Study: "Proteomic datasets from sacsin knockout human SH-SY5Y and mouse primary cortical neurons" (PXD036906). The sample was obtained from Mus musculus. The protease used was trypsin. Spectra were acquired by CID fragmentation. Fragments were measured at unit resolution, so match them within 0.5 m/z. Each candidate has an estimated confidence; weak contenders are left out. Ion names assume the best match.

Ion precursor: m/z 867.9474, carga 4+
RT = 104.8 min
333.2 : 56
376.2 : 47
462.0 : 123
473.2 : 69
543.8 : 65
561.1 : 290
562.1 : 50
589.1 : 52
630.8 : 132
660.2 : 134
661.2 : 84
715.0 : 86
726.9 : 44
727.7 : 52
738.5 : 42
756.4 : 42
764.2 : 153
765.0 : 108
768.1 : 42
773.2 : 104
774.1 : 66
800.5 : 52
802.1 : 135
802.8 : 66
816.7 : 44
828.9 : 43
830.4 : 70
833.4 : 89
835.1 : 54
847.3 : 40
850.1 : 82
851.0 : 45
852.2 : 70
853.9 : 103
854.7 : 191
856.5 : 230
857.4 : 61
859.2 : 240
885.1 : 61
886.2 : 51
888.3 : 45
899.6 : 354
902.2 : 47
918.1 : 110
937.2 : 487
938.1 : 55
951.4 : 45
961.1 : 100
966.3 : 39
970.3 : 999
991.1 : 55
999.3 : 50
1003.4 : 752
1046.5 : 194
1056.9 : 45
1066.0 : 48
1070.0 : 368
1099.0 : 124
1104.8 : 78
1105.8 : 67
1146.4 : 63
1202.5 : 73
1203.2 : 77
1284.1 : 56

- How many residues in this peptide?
  Residue count: 29.

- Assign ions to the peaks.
  462.0: y(4)
561.1: y(5)
630.8: b(11)²⁺
660.2: y(6)
773.2: y(7)
847.3: y(14)²⁺
856.5: y(22)³⁺
888.3: b(15)²⁺
937.2: y(24)³⁺ or b(23)³⁺
970.3: y(25)³⁺
1003.4: b(8)
1104.8: y(18)²⁺
1202.5: b(20)²⁺

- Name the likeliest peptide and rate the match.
  #1 [TMT6plex]-STSGVIQTTGVPFDREEQELYELVVEASR (99%)

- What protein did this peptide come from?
  Protocadherin Fat 3 (Fat3, Q8BNA6), residues 2029 to 2057.

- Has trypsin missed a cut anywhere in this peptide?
  Uncut after R15; total 1.

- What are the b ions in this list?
  b8, b11, b15 and b20.